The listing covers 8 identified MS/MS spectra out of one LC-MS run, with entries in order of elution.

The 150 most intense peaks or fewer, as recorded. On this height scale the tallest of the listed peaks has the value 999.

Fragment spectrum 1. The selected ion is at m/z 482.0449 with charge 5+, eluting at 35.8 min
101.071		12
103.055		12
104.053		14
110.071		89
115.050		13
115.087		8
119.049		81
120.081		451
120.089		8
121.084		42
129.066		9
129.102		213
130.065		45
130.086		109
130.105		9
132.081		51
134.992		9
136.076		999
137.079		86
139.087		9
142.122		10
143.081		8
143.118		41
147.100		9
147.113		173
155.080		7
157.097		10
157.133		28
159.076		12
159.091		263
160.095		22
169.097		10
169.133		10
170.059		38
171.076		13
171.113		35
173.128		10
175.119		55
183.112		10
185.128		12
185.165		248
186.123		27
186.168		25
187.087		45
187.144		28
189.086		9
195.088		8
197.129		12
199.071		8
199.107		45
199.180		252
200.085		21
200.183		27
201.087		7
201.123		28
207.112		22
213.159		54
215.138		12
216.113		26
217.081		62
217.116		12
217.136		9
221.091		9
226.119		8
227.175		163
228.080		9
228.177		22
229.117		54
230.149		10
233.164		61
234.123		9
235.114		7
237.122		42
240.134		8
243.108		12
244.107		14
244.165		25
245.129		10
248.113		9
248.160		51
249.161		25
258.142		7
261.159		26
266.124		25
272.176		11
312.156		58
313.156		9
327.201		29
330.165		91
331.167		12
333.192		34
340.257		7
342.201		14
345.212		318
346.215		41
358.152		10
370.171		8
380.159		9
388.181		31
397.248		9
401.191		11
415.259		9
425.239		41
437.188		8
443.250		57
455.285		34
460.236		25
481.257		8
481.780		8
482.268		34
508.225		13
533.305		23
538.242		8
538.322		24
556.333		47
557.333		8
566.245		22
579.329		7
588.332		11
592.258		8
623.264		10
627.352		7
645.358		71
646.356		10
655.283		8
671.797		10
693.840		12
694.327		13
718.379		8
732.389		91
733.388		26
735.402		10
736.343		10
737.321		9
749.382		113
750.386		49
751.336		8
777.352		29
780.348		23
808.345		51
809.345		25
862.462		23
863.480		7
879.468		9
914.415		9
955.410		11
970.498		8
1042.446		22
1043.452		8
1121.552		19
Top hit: IIIDTYGGWGAHGGGAFSGKDPTK picked at isotope +1 - 99%
Cleavages seen: 13 of 23
Identified fragments:
136.076 → immonium Y
120.081 → immonium F
345.212 → y3
159.091 → immonium W
199.180 → a2
129.102 → y1-H2O
147.113 → y1
227.175 → b2
130.086 → y1-NH3
732.389 → y7
330.165 → internal IDT
110.071 → immonium H
137.079 → immonium Y iso1
645.358 → y6
217.081 → internal DT
312.156 → internal IDT-H2O
443.250 → internal IIDT
229.117 → internal ID
248.160 → y2
556.333 → b5
199.107 → internal PT
121.084 → immonium F iso1
346.215 → y3 iso1
171.113 → internal PT-CO
455.285 → b4
388.181 → internal SGKD
327.201 → y3-H2O
201.123 → internal ID-CO
186.123 → internal GK
200.183 → a2 iso1
216.113 → internal GW-CO
733.388 → y7 iso1
460.236 → y4
266.124 → internal GAH
538.322 → b5-H2O
160.095 → immonium W iso1
228.177 → b2 iso1
1121.552 → y12
244.107 → internal GW
342.201 → internal IID
115.050 → internal GG
331.167 → internal IDT iso1
101.071 → internal GA-CO
693.840 → y15++
243.108 → internal GGGA
588.332 → y5
358.152 → internal GGWG
230.149 → y2-H2O
646.356 → y6 iso1
189.086 → internal DT-CO
129.066 → internal GA
130.105 → y1-H2O iso1
221.091 → internal YG
313.156 → internal IDT-H2O iso1
195.088 → internal HG
199.071 → internal DT-H2O
557.333 → b5 iso1
340.257 → b3

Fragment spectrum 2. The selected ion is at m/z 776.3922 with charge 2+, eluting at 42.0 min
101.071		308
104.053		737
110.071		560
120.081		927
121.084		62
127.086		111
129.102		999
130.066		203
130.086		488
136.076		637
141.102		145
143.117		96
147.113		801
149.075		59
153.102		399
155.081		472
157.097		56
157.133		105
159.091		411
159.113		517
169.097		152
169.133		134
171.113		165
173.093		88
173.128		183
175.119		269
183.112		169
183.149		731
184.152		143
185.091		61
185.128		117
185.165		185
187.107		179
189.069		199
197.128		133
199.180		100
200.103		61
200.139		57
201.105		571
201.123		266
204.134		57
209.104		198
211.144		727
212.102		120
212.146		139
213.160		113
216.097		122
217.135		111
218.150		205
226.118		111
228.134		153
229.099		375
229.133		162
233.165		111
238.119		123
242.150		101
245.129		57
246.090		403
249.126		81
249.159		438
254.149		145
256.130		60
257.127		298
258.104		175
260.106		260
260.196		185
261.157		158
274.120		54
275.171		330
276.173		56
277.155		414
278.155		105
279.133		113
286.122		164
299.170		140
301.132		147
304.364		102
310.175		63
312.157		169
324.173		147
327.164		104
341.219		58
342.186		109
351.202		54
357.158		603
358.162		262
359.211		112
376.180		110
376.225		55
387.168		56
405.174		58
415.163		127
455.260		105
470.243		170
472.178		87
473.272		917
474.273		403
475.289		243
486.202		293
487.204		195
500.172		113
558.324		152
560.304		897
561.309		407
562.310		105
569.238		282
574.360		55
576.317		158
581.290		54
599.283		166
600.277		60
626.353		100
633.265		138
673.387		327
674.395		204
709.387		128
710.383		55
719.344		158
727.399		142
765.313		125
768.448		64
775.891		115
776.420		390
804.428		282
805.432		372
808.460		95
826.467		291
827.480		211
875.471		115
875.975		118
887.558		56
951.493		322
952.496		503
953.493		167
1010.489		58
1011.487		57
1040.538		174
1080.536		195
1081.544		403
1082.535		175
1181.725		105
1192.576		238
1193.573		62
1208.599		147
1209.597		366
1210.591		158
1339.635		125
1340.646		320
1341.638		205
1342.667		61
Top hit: LPMQEFM(ox)IAPTGAK picked at isotope +2 - 95%
Cleavages seen: 9 of 13
Protein match: phosphopyruvate hydratase (PCOR1329_LOCUS51639, A0ABN9UTW9)
Protein positions: 735-748
Identified fragments:
129.102 → y1-H2O
120.081 → immonium F
473.272 → y5
147.113 → y1
104.053 → immonium M
183.149 → a2
211.144 → b2
357.158 → internal PMQ
952.496 → y9 iso1
130.086 → y1-NH3
474.273 → y5 iso1
1081.544 → y10 iso1
805.432 → y8 iso1
1209.597 → y11 iso1
275.171 → y3
951.493 → y9
1340.646 → y12 iso1
101.071 → immonium Q
486.202 → internal PMQE
804.428 → y8
201.123 → y2-NH3
358.162 → internal PMQ iso1
218.150 → y2
1080.536 → y10
487.204 → internal PMQE iso1
470.243 → b4
953.493 → y9 iso2
599.283 → b5
1210.591 → y11 iso2
324.173 → b3-H2O
1208.599 → y11
184.152 → a2 iso1
212.146 → b2 iso1
633.265 → internal PMQEF
1339.635 → y12
238.119 → internal PTG-H2O
342.186 → b3
455.260 → y5-H2O
327.164 → internal APTG
121.084 → immonium F iso1
256.130 → internal PTG
405.174 → internal QEF
200.139 → y2-H2O
387.168 → internal QEF-H2O
276.173 → y3 iso1

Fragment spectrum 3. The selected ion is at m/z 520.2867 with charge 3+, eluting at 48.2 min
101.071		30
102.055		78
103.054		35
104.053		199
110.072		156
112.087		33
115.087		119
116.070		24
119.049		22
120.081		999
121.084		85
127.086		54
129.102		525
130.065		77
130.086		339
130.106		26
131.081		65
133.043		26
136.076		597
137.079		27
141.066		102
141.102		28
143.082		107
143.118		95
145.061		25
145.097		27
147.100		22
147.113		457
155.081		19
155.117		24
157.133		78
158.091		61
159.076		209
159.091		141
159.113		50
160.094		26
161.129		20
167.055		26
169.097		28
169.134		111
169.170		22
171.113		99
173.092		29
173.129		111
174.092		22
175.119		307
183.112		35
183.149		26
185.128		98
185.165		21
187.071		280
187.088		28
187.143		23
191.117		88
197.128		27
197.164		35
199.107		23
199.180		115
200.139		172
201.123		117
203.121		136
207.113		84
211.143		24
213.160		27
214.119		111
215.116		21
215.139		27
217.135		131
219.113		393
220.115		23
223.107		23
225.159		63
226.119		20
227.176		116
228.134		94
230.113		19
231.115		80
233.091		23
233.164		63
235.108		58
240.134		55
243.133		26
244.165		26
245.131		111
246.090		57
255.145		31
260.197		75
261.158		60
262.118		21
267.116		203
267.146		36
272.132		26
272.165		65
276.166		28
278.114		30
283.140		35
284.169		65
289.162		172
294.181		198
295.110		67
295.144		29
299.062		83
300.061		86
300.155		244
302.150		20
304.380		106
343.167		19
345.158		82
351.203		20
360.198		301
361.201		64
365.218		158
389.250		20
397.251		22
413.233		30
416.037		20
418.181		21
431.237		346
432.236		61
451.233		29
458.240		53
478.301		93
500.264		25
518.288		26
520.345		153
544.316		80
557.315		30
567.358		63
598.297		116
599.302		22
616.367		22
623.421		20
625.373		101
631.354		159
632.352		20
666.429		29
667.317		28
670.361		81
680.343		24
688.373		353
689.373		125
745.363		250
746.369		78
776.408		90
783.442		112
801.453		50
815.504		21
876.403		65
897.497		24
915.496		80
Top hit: GEILMVNIGSLAAGGR picked at isotope +1 - 99%
Cleavages seen: 12 of 15
Identified fragments:
688.373 → y8
431.237 → y5
175.119 → y1
360.198 → y4
187.071 → b2
300.155 → b3
159.076 → a2
104.053 → immonium M
289.162 → y3
631.354 → y7
689.373 → y8 iso1
783.442 → y9-H2O
345.158 → internal MVN
670.361 → y8-H2O
915.496 → y10
544.316 → y6
102.055 → immonium E
272.165 → a3
361.201 → y4 iso1
158.091 → y1-NH3
458.240 → internal LMVN
801.453 → y9
112.087 → immonium R-NH3
413.233 → b4
272.132 → y3-NH3
897.497 → y10-H2O
215.116 → y2-NH3
632.352 → y7 iso1
343.167 → y4-NH3

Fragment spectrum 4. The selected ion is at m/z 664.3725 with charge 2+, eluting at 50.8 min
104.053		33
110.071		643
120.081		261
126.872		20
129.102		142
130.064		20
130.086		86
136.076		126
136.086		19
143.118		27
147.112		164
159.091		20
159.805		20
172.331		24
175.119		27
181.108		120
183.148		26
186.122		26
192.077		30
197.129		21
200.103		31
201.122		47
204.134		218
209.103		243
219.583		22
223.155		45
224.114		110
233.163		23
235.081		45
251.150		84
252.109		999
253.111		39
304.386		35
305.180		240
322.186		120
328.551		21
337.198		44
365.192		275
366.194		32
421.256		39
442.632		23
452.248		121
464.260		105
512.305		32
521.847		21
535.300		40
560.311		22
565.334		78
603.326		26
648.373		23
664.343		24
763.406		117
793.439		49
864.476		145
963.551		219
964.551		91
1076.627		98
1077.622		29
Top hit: (carb)-AHIVALDIFTGK - 85%
Cleavages seen: 10 of 11
Identified fragments:
252.109 → b2
110.071 → immonium H
365.192 → b3
120.081 → immonium F
305.180 → y3
963.551 → y9
204.134 → y2
147.112 → y1
864.476 → y8
129.102 → y1-H2O
452.248 → y4
763.406 → b7
224.114 → a2
464.260 → b4
1076.627 → y10
964.551 → y9 iso1
130.086 → y1-NH3
251.150 → internal HI
565.334 → y5
793.439 → y7
223.155 → internal HI-CO
337.198 → a3
535.300 → b5
253.111 → b2 iso1
421.256 → internal HIVA
366.194 → b3 iso1
1077.622 → y10 iso1
186.122 → y2-H2O
648.373 → b6

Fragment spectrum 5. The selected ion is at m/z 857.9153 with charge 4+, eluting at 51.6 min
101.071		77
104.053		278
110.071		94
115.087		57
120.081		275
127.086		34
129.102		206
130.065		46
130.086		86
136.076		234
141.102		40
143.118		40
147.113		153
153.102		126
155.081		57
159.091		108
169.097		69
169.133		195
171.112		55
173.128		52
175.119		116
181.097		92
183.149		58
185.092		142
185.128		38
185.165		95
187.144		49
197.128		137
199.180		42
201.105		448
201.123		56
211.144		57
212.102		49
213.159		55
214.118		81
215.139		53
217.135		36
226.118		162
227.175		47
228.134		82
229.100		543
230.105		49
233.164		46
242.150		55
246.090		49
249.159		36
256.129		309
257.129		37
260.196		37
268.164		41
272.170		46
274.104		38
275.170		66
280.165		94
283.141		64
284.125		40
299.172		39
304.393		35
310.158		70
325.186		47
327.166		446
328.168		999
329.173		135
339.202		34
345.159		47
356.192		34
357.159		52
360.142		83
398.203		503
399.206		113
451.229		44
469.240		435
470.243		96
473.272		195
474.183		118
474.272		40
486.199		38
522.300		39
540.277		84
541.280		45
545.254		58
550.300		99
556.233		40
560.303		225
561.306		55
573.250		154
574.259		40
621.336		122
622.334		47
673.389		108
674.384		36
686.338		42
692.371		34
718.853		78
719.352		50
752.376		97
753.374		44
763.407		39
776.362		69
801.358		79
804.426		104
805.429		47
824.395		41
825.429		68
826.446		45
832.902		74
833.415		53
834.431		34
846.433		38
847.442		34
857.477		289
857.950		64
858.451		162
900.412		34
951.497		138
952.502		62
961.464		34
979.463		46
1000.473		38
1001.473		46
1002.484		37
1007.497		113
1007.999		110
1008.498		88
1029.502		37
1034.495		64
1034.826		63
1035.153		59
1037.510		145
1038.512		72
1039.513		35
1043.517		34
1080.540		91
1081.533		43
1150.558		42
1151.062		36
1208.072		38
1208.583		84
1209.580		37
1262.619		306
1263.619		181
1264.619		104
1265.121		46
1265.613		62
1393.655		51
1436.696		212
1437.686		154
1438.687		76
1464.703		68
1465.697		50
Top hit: MPVPMMNVIN(deam)GGEHAGNKLPMQEFM(ox)IAPTGAK picked at isotope +1 - 85%
Cleavages seen: 14 of 31
Protein match: phosphopyruvate hydratase (PCOR1329_LOCUS51639, A0ABN9UTW9)
Protein positions: 717-748
Identified fragments:
328.168 → b3
229.100 → b2
201.105 → a2
327.166 → internal APTG
256.129 → internal PTG
104.053 → immonium M
120.081 → immonium F
1436.696 → y13
129.102 → y1-H2O
473.272 → y5
573.250 → internal PMMNV
147.113 → y1
951.497 → y9
329.173 → b3 iso1
474.183 → internal PMMN
804.426 → y8
470.243 → internal LPMQ
110.071 → immonium H
1080.540 → y10
130.086 → y1-NH3
1208.583 → y11
360.142 → internal PMM
228.134 → y5-H2O++
718.853 → y13++
101.071 → immonium Q
310.158 → b3-H2O
275.170 → y3
952.502 → y9 iso1
201.123 → y2-NH3
357.159 → internal PMQ
719.352 → y13++ iso1
230.105 → b2 iso1
805.429 → y8 iso1
345.159 → internal MNV
1150.558 → y22++
686.338 → y19+++
474.272 → y5 iso1
486.199 → internal PMQE
1208.072 → y23++
257.129 → internal PTG iso1
1209.580 → y11 iso1
1151.062 → y22++ iso1
900.412 → b8

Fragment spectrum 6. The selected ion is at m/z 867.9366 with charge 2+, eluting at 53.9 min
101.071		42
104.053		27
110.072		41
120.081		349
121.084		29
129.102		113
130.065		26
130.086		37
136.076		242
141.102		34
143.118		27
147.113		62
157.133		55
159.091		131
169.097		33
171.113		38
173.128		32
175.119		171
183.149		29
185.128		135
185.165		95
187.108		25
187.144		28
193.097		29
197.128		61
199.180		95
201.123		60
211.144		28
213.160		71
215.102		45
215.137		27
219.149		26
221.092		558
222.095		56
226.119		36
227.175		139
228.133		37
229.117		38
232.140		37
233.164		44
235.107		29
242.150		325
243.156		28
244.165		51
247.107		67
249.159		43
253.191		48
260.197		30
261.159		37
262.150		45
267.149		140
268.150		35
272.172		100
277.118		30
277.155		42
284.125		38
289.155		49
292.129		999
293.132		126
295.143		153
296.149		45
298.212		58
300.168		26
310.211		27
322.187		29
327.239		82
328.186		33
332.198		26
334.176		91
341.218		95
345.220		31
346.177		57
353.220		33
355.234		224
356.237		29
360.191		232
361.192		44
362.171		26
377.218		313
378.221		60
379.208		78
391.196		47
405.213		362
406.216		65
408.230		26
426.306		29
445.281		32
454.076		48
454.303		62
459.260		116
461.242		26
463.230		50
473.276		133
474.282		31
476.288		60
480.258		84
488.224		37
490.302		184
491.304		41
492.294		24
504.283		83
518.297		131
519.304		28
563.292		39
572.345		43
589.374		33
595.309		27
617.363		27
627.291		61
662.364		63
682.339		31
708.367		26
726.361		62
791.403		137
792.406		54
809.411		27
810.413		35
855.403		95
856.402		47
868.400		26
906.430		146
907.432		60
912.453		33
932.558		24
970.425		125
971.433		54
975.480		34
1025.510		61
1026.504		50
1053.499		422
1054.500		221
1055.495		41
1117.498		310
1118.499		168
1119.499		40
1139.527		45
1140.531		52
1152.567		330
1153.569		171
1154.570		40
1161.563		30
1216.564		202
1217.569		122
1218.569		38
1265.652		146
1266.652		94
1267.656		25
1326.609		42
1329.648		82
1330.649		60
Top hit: YGALLVFDEVM(ox)TGFR picked at isotope +1 - 99%
Cleavages seen: 13 of 14
Identified fragments:
292.129 → b3
221.092 → b2
1053.499 → y9-CH4SO
405.213 → b4
120.081 → immonium F
1152.567 → y10-CH4SO
242.150 → internal GAL
377.218 → a4
1117.498 → y9
136.076 → immonium Y
355.234 → internal GALL
1054.500 → y9-CH4SO iso1
1216.564 → y10
490.302 → a5
175.119 → y1
1153.569 → y10-CH4SO iso1
1118.499 → y9 iso1
1265.652 → y11-CH4SO
906.430 → y8-CH4SO
791.403 → y7-CH4SO
518.297 → b5
293.132 → b3 iso1
970.425 → y8
1217.569 → y10 iso1
855.403 → y7
1266.652 → y11-CH4SO iso1
480.258 → y4
1329.648 → y11
379.208 → y3
406.216 → b4 iso1
662.364 → y6-CH4SO
726.361 → y6
627.291 → y5
1330.649 → y11 iso1
907.432 → y8-CH4SO iso1
378.221 → a4 iso1
298.212 → internal ALL
222.095 → b2 iso1
792.406 → y7-CH4SO iso1
971.433 → y8 iso1
463.230 → y4-NH3
856.402 → y7 iso1
491.304 → a5 iso1
1055.495 → y9-CH4SO iso2
1119.499 → y9 iso2
1154.570 → y10-CH4SO iso2
563.292 → y5-CH4SO
1218.569 → y10 iso2
589.374 → a6
193.097 → a2
356.237 → internal GALL iso1
322.187 → y2
121.084 → immonium F iso1
519.304 → b5 iso1
617.363 → b6
104.053 → immonium M
362.171 → internal VFD
1267.656 → y11-CH4SO iso2

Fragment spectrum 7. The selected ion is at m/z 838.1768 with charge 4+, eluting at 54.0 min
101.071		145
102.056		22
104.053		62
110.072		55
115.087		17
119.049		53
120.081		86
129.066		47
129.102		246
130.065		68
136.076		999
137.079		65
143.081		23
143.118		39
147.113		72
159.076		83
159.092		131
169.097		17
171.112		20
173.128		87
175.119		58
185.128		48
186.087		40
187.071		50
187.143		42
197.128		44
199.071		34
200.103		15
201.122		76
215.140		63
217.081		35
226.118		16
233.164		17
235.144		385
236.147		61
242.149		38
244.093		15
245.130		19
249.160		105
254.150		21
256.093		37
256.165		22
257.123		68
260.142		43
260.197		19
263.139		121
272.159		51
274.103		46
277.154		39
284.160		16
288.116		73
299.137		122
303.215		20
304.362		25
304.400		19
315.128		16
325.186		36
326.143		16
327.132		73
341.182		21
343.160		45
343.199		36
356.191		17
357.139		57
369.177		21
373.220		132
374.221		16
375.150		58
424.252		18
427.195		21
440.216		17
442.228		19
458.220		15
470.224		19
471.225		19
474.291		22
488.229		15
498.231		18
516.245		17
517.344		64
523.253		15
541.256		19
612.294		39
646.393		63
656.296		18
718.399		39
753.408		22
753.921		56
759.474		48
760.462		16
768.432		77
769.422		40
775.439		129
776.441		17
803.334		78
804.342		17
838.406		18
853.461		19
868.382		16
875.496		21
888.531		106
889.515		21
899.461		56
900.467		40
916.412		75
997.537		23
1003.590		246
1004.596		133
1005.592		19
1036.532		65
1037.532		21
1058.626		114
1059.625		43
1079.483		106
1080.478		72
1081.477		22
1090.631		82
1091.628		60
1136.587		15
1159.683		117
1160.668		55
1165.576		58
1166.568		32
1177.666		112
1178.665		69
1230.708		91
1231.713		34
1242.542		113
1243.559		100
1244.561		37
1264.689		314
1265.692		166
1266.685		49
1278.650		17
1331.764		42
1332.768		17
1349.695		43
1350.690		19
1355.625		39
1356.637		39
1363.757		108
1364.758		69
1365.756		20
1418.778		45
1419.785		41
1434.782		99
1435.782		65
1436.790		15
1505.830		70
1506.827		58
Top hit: MKEGQNDIYYITGESIAAVSSSPFLETLRK picked at isotope +2 - 99%
Cleavages seen: 18 of 29
Identified fragments:
136.076 → immonium Y
1264.689 → y11
129.102 → y1-H2O
1003.590 → y8
1265.692 → y11 iso1
101.071 → immonium Q
1004.596 → y8 iso1
299.137 → internal YY-CO
1242.542 → b10
1177.666 → y10
1363.757 → y12
1079.483 → b9
888.531 → y7-H2O
249.160 → internal IY-CO
1434.782 → y13
173.128 → internal SI-CO
120.081 → immonium F
159.076 → internal TG
1090.631 → y9
803.334 → b7
201.122 → internal SI
916.412 → b8
327.132 → internal YY
288.116 → internal TGE
147.113 → y1
1080.478 → b9 iso1
1505.830 → y14
1178.665 → y10 iso1
1364.758 → y12 iso1
1435.782 → y13 iso1
137.079 → immonium Y iso1
517.344 → y4
215.140 → internal IT
646.393 → y5
104.053 → immonium M
1091.628 → y9 iso1
375.150 → internal TGES
1506.827 → y14 iso1
272.159 → internal ITG
187.071 → internal EG
1266.685 → y11 iso2
185.128 → internal IA
759.474 → y6
274.103 → internal GES
343.160 → internal NDI
197.128 → internal IT-H2O
260.142 → b2
187.143 → internal IT-CO
186.087 → internal GQ
277.154 → internal IY
1355.625 → b11
1356.637 → b11 iso1
143.118 → internal AV-CO
242.149 → internal AAV
256.093 → internal GES-H2O
343.199 → internal SIAA
217.081 → internal ES
199.071 → internal ES-H2O
143.081 → internal AA
256.165 → internal IAA
102.056 → immonium E
1081.477 → b9 iso2
753.408 → y14++
254.150 → internal ITG-H2O
889.515 → y7-NH3
171.112 → internal AV
303.215 → y2
1365.756 → y12 iso2
245.130 → internal PF
1005.592 → y8 iso2
804.342 → b7 iso1
115.087 → internal AA-CO
440.216 → internal IYY
315.128 → internal EGQ
1436.790 → y13 iso2

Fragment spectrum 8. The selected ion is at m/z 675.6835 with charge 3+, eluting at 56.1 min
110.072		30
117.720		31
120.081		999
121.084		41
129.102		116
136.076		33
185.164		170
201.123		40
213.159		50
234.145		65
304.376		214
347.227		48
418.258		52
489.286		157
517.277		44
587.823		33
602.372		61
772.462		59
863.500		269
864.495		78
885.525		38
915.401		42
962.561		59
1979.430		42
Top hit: IVDTN(deam)GAGDAFVGGFLAALSK picked at isotope +1 - 90%
Cleavages seen: 6 of 20
Identified fragments:
120.081 → immonium F
863.500 → y9
185.164 → a2
129.102 → y1-H2O
864.495 → y9 iso1
234.145 → y2
962.561 → y10
213.159 → b2
347.227 → y3
915.401 → b10
121.084 → immonium F iso1
201.123 → y4-NH3++

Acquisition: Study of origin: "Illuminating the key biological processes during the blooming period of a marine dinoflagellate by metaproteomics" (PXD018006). Organism of origin: Prorocentrum donghaiense. Sample details: material: cells (field phytoplankton); setting: coastal sea, dinoflagellate bloom area; extract: tryptic peptides, high-pH reversed-phase fraction. Digestion enzyme: trypsin. Instrument: Q Exactive HF (fragmentation by HCD).